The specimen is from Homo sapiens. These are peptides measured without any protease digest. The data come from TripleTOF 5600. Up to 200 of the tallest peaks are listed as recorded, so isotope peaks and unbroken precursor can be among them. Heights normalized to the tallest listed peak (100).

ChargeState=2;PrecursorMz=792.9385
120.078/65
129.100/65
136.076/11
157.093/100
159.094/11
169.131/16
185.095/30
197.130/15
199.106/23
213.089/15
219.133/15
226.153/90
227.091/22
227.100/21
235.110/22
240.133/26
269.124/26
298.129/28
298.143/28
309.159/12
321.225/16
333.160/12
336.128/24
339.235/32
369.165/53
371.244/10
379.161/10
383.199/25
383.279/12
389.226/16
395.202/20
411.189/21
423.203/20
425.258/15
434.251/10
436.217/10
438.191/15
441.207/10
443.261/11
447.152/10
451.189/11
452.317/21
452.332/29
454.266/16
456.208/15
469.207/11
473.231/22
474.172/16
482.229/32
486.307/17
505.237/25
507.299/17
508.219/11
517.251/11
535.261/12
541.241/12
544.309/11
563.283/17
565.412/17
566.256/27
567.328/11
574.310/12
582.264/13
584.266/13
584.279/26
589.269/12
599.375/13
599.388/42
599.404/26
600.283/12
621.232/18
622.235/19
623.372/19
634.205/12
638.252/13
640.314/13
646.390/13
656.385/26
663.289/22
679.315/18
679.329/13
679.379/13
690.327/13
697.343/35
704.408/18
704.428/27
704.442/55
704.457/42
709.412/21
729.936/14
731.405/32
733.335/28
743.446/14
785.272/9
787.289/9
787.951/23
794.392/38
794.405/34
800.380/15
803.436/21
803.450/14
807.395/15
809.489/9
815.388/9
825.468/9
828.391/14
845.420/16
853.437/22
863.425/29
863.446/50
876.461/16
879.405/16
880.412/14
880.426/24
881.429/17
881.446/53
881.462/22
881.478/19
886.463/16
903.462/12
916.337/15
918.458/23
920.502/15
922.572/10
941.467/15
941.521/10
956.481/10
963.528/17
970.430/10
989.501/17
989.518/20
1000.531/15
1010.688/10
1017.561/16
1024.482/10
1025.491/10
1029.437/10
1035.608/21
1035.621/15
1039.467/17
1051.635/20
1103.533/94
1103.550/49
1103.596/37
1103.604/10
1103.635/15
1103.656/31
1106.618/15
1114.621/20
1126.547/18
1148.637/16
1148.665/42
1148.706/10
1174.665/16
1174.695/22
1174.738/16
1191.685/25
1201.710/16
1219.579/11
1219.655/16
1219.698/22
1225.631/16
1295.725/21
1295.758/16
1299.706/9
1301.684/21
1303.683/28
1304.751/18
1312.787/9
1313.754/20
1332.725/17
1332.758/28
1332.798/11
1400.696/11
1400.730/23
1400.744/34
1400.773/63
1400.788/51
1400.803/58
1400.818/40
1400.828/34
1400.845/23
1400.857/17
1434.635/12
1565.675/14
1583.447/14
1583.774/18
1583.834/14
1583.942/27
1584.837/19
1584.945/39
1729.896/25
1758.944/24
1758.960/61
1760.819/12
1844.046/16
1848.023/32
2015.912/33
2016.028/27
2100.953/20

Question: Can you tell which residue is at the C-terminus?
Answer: That is serine (S).

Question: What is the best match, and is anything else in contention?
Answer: SPPEAGTQLPKIIFS, 99%

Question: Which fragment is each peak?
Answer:
120.08 Imm-F
157.09 a2
185.10 b2
235.11 y2-H2O
298.14 internal PEA
383.20 a4
395.20 internal PPEA
411.19 b4
452.33 internal LPKI
456.21 internal PEAGT
482.23 b5
584.28 internal PEAGTQ
599.40 internal PKIIF
640.31 b7
704.43 y6
731.41 b14-H2O^2
853.44 a9
863.43 b9-H2O
881.45 b9
1103.66 y10
1106.62 b11
1174.70 y11
1191.69 a12
1219.70 b12
1332.76 b13
1400.77 y13

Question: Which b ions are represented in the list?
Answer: b2, b4, b5, b7, b9, b11, b12 and b13.